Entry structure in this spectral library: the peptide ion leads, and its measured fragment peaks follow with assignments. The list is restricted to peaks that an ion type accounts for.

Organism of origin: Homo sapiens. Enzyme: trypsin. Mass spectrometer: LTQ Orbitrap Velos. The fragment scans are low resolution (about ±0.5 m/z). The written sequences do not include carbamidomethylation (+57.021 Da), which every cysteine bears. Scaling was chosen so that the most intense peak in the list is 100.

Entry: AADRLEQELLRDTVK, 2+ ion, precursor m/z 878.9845
<peaks>
[706.07,100] <b12(2+)>
[870.09,74] <p-H2O(2+)>
[806.13,63] <b14(2+)>
[750.60,35] <y12(2+)>
[741.45,21] <y12-H2O(2+)>
[656.21,17] <b6>
[843.37,10] <y14(2+)>
[913.39,10] <b8>
[657.35,9] <b6 iso1>
[784.50,8] <b7>
[1101.52,7] <y9>
[1139.51,6] <b10>
[1083.56,5] <y9-H2O>
[914.38,4] <b8 iso1>
</peaks>
ID confidence: almost certain, 99%

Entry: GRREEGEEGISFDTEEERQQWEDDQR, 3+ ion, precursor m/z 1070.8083
<peaks>
[1388.57,100] <b23-H2O(2+) or b23-NH3(2+)>
[1454.73,82] <b24(2+)>
[1397.54,53] <b23(2+)>
[874.80,40] <y13(2+)>
[1045.35,34] <b18-H2O(2+) or b18-NH3(2+)>
[1462.65,26] <b13>
[1134.52,25] <y18(2+)>
[865.88,20] <y13-H2O(2+)>
[731.75,14] <b13(2+)>
[943.32,14] <b8>
[1292.03,13] <y21(2+)>
[418.25,13] <y3>
[1347.64,12] <b12>
[814.22,12] <b7>
[1463.59,10] <b13 iso1>
[303.21,9] <y2>
[975.79,8] <b17(2+)>
[847.11,8] <b15(2+)>
[1182.26,8] <b20(2+)>
[1000.53,7] <b9>
</peaks>
ID confidence: almost certain, 99%